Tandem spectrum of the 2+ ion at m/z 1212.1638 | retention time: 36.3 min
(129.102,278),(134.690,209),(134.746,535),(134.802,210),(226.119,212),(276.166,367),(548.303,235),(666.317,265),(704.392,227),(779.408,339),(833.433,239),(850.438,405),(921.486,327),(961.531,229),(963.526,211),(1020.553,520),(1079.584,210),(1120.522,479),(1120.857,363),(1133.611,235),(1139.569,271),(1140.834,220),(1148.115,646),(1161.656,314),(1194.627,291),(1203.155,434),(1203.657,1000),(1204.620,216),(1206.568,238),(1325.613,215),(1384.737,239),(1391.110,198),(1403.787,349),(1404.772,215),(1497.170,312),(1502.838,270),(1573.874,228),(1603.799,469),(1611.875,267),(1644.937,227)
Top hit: KHAEEALAAVLESIKEGVKESGK
How sure: very strong
Elemental formula: C105H179N29O36
Theoretical neutral mass: 2422.3068 Da
Precursor mass error: +2.6 ppm
Explained intensity: 55%
Neutral mass: 2422.313 Da
Assignments:
548.303  y5
704.392  y7
833.433  y8
961.531  y9
1161.656  y11
1403.787  y13
1502.838  y14
1573.874  y15
1644.937  y16
1079.584  y21(2+)
1148.115  y22(2+)
666.317  b6
779.408  b7
850.438  b8
921.486  b9
1020.553  b10
1133.611  b11
129.102  y1-18
1203.155  precursor-18(2+)
1203.657  precursor-17(2+)

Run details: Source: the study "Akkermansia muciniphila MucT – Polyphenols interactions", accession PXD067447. The sample was prepared from Akkermansia muciniphila ATCC BAA-835. Recorded for this sample: strain: MucT (ATCC BAA-835); material: cells; medium: basal medium; treatment: vehicle control; time: 21 h. The digesting enzyme was trypsin. The instrument in this experiment was Orbitrap Exploris 480; ions were fragmented by HCD.